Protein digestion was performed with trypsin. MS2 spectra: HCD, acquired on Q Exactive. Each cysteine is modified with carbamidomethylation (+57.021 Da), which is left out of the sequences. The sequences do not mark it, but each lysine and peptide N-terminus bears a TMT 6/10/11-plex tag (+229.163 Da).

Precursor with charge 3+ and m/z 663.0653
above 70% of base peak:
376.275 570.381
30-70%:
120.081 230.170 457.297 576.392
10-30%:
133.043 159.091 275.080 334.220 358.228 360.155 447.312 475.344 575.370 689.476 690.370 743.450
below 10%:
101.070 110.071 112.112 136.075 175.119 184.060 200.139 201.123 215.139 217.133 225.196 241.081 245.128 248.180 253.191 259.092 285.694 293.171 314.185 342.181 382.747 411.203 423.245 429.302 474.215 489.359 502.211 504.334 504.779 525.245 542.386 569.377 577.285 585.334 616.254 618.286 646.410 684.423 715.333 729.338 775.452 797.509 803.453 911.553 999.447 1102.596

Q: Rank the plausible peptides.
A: QVIPPFCNLLTVK
Est. probability: 99%

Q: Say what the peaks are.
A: 376.275 [y1], 475.344 [y2], 576.392 [y3], 689.476 [y4], 358.228 [b1], 457.297 [b2], 570.381 [b3], 911.553 [b6], 429.302 [a2], 542.386 [a3], 201.123 [int TV], 215.139 [int LT], 217.133 [int PF-CO], 245.128 [int PF], 275.080 [int CN], 342.181 [int PPF], 502.211 [int PPFC], 616.254 [int PPFCN], 729.338 [int PPFCNL], 101.070 [imm. Q], 120.081 [imm. F], 133.043 [imm. C(cam)], 230.170 [cleaved tag]

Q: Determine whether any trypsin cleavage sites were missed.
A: No, none.

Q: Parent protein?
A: Importin subunit alpha (KPNA4, I3J6S5), residues 411 to 423.

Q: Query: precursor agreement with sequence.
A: Computed m/z 663.0653, giving -0.1 ppm error.

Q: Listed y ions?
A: y1, y2, y3 and y4.